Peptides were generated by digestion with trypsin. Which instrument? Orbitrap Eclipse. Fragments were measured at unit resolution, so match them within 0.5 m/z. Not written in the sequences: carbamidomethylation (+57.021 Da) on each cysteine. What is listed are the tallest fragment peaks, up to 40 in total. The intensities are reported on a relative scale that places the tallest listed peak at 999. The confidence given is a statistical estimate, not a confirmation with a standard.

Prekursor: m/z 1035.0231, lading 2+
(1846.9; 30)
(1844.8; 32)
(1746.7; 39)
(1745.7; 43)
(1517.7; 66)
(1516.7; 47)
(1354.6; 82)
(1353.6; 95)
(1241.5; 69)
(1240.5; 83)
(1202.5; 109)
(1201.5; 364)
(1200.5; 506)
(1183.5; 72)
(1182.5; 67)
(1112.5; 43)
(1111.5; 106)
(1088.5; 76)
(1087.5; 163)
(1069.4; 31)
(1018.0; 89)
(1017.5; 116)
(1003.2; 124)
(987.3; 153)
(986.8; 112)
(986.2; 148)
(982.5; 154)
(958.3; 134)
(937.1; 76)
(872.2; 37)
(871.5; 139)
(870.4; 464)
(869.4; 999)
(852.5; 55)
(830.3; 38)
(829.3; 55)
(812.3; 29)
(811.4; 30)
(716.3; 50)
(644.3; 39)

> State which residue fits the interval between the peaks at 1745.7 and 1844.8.
Between the peaks lies a gap of 99.1, matching valine (V), for which the residue mass is 99.1.

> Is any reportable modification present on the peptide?
No reportable modification.

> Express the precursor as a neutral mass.
Taking the proton mass 1.00728 off the m/z and then multiplying by 2 gives 2068.032 Da.

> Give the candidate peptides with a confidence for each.
HSVTQYLEEIPQQVQNR
Chance of being right: 99%

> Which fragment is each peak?
ion	m/z
y7	869.4
b10	1200.5
y7 M+1	870.4
b10 M+1	1201.5
b9	1087.5
y8	982.5
b8	958.3
y9	1111.5
y11	1353.6
y10	1240.5
y11 M+1	1354.6
b9 M+1	1088.5
b10-NH3	1183.5
y10 M+1	1241.5
b10-H2O	1182.5
y7-NH3	852.5
b7	829.3
b6	716.3
y12	1516.7
y9 M+1	1112.5
y14	1745.7
y14 M+1	1746.7
y5	644.3
b7 M+1	830.3
y15	1844.8
b9-H2O	1069.4
b7-H2O	811.4

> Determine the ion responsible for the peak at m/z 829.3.
m/z 829.3 = b7; the first 7 residues (HSVTQYL), charge 1+.

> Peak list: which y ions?
y5, y7, y8, y9, y10, y11, y12, y14 and y15.

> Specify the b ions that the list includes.
b6, b7, b8, b9 and b10.

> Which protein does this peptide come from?
General transcription and DNA repair factor IIH subunit TFB2 (TFB2, Q02939), residues 8 to 24.